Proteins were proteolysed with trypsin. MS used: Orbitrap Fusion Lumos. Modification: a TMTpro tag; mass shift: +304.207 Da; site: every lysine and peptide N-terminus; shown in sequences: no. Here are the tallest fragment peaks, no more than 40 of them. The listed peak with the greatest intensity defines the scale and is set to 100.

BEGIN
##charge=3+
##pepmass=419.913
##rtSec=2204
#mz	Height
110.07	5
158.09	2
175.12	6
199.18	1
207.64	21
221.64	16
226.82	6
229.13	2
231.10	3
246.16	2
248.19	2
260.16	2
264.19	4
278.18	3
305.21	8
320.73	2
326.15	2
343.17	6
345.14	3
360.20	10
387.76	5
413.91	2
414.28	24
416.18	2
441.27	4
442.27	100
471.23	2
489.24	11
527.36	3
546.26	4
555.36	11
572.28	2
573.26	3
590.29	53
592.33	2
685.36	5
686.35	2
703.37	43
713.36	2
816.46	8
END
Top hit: HILTENAR (prob. 0.99)
Molecular formula: C48[13C]7H93N15[15N]2O16; Theoretical neutral mass: 1256.7162 Da; Intensity explained: 86%; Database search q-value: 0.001; Neutral mass: 1256.717 Da
Fragment matches: 110.07 immonium H, 158.09 y1-17, 175.12 y1, 221.64 b1^2+, 229.13 y2-17, 231.10 int(TE), 246.16 y2, 278.18 b2^2+, 305.21 cleaved tag, 343.17 y3-17, 345.14 int(TEN), 360.20 y3, 413.91 p-18^3+, 414.28 a1, 416.18 int(TENA), 442.27 b1, 471.23 y4-18, 489.24 y4, 527.36 a2, 555.36 b2, 572.28 y5-18, 573.26 y5-17, 590.29 y5, 685.36 y6-18, 686.35 y6-17, 703.37 y6, 816.46 y7